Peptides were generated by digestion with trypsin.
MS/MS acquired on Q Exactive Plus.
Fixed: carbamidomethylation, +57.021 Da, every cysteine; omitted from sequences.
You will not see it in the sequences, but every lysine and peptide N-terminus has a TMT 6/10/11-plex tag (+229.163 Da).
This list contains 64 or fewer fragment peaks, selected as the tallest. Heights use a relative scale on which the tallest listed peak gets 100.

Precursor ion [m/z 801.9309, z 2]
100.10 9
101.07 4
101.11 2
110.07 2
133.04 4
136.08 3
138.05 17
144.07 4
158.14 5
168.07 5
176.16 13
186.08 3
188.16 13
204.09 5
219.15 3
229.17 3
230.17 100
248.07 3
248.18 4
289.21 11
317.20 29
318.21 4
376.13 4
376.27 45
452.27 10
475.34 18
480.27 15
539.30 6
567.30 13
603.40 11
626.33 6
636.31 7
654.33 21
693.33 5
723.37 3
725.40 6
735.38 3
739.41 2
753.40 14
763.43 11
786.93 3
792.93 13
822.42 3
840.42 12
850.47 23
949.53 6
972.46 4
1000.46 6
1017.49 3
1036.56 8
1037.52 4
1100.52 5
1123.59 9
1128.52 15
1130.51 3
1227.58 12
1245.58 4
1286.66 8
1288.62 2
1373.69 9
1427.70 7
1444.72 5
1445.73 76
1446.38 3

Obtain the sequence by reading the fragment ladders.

Charge 2+ and m/z 801.9309 put the neutral mass of the precursor at 1601.847 Da.

y series, C-terminal residue first, counted from water plus a proton (19.018):
y1 376.27: +357.25 = K(+229.16)
y2 475.34: +99.07 = V
y3 603.40: +128.06 = Q
y4 763.43: +160.03 = C(+57.02)
y5 850.47: +87.04 = S
y6 949.53: +99.06 = V
y7 1036.56: +87.03 = S
y8 1123.59: +87.03 = S
y9 1286.66: +163.07 = Y
Going from the last y ion to the whole peptide (MH+): 316.19 = S with the terminal +229.16

b series | from N-terminus | start H+ (1.007):
b1 317.20: +316.19 = S with the terminal +229.16
b2 480.27: +163.07 = Y
b3 567.30: +87.03 = S
b4 654.33: +87.03 = S
b5 753.40: +99.07 = V
b6 840.42: +87.02 = S
b7 1000.46: +160.04 = C(+57.02)
b8 1128.52: +128.06 = Q
b9 1227.58: +99.06 = V
From the last b ion up to MH+ less water: 357.26 = K(+229.16)

The peptide matched here is SYSSVSCQVK; its mass is calculated as 1601.849 Da.

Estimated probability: 99%
Fragment matches: 101.07 = Imm-Q, 133.04 = Imm-C(cam), 136.08 = Imm-Y, 230.17 = tag ion, 248.07 = internal SC, 289.21 = a1, 317.20 = b1, 376.13 = internal SCQ, 376.27 = y1, 452.27 = a2, 475.34 = y2, 480.27 = b2, 539.30 = a3, 567.30 = b3, 603.40 = y3, 626.33 = a4, 636.31 = b4-H2O, 654.33 = b4, 725.40 = a5, 735.38 = b5-H2O, 753.40 = b5, 763.43 = y4, 792.93 = precursor-H2O^2, 822.42 = b6-H2O, 840.42 = b6, 850.47 = y5, 949.53 = y6, 972.46 = a7, 1000.46 = b7, 1036.56 = y7, 1100.52 = a8, 1123.59 = y8, 1128.52 = b8, 1227.58 = b9, 1286.66 = y9